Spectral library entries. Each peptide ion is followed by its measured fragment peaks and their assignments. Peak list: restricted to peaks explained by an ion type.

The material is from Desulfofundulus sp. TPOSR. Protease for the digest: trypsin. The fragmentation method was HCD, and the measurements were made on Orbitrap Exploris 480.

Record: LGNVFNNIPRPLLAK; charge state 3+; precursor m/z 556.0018
[120.081]=39 (F immonium)
[129.102]=27 (y1-H2O)
[130.087]=10 (y1-NH3)
[143.119]=16 (a2)
[147.114]=24 (y1)
[171.113]=30 (b2)
[172.073]=21 (GN internal)
[186.124]=33 (NV-CO internal)
[214.120]=10 (NV internal)
[218.151]=20 (y2)
[262.121]=11 (FN internal)
[271.141]=13 (GNV internal)
[285.158]=42 (b3)
[376.164]=15 (FNN internal)
[397.767]=9 (y7^2)
[511.329]=11 (y9^2)
[568.353]=29 (y10^2)
[577.388]=10 (PRPLL internal)
[633.370]=9 (y11-NH3^2)
[641.889]=100 (y11^2)
[691.425]=26 (y12^2)
[748.443]=18 (y13^2)
[768.440]=15 (y14-NH3^2)
[768.939]=19 (y14-NH3^2 isotope)
[776.959]=49 (y14^2)
[794.529]=98 (y7)
[907.610]=12 (y8)
[1021.659]=20 (y9)
[1135.703]=26 (y10)
[1282.771]=15 (y11)
Probability: 99%

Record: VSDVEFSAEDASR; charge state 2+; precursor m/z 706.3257
[159.114]=12 (a2)
[175.120]=8 (y1)
[187.109]=27 (b2)
[284.126]=25 (b3-H2O)
[302.136]=57 (b3)
[333.190]=17 (y3)
[373.211]=18 (a4)
[401.206]=10 (b4)
[431.181]=15 (SDVE internal)
[448.217]=12 (y4)
[577.264]=15 (y5)
[648.299]=27 (y6)
[735.329]=67 (y7)
[882.400]=98 (y8)
[1011.440]=100 (y9)
[1110.518]=23 (y10)
[1225.542]=22 (y11)
[1312.579]=22 (y12)
Probability: 99%